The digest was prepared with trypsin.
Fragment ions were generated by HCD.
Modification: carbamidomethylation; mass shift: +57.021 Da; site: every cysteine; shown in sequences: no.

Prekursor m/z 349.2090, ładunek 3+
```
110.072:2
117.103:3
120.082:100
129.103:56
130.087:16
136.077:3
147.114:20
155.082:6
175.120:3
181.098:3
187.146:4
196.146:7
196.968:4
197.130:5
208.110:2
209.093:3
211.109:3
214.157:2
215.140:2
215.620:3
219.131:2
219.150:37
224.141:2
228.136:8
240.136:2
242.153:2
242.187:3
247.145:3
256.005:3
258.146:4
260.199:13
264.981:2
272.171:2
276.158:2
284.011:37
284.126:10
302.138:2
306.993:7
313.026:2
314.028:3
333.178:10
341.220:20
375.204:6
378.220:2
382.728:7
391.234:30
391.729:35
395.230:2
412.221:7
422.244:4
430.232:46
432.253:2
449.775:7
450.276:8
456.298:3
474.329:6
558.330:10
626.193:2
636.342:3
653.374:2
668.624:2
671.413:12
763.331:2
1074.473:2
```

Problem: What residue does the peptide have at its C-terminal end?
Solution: Lysine (K)

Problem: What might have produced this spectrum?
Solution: FVQLKPGEK, 99%

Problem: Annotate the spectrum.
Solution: 120.082 imm F; 129.103 y1-H2O; 430.232 y4; 219.150 a2; 391.729 y7-NH3^2; 391.234 y7-H2O^2; 147.114 y1; 341.220 int VQL; 130.087 y1-NH3; 671.413 y6; 558.330 y5; 333.178 y3; 284.126 int PGE; 228.136 int VQ; 450.276 y8^2 13C; 412.221 y4-H2O; 449.775 y8^2; 375.204 b3; 155.082 int PG; 258.146 y2-H2O; 247.145 b2; 242.187 int LK; 215.620 y4^2; 276.158 y2; 214.157 int QL-CO; 242.153 int QL

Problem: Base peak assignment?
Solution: m/z 120.082: imm F, the immonium ion of phenylalanine.